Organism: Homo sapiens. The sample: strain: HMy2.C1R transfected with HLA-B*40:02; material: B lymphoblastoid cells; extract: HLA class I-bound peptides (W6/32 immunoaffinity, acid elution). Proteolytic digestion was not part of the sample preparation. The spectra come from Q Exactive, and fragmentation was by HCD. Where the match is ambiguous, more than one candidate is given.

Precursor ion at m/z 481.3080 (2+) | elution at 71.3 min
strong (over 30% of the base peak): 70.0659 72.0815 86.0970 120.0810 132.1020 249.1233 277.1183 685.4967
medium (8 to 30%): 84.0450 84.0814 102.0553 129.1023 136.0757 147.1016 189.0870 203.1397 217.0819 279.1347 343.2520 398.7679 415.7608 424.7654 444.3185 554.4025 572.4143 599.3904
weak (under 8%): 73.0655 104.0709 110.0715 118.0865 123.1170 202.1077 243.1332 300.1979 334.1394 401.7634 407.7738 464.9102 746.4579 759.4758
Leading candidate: FEIKKLAL
Assignment confidence: very strong, 99%
PTMs: none | Elemental formula: C47H80N10O11 | Calculated mass: 960.6008 Da | Precursor mass error: +0.7 ppm | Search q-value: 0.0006 | From protein: Centromere protein H (CENPH, Q9H3R5) | Taxon: Homo sapiens | Residues the ladder does not order: K5-L6
Ions assigned:
mz,ion
132.1020,y1
203.1397,y2
444.3185,y4
572.4143,y5
685.4967,y6
343.2520,y6++
407.7738,y7++
277.1183,b2
759.4758,b6
415.7608,b7++
398.7679,y7-H2O++
249.1233,a2
243.1332,int. EI
84.0450,Imm-E-H2O
84.0814,Imm-K-NH3
86.0970,Imm-L/I
102.0553,Imm-E
120.0810,Imm-F